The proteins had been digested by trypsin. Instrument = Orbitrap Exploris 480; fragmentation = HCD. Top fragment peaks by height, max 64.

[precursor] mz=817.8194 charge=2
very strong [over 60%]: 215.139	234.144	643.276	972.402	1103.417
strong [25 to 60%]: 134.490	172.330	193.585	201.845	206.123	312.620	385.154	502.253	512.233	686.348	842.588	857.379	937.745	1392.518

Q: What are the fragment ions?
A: 234.144: y2, 512.233: y4, 643.276: y5, 857.379: y7, 972.402: y8, 1103.417: y9, 1392.518: y12, 385.154: b4-H2O, 215.139: a2

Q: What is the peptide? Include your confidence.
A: ELGCEMDDVMYDSK
Estimated probability: 0.99

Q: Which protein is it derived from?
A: FAD/NAD(P)-binding oxidoreductase (CPZ25_007855, A0A4P9C7A4), residues 465 to 478.

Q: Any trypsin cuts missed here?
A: There are none.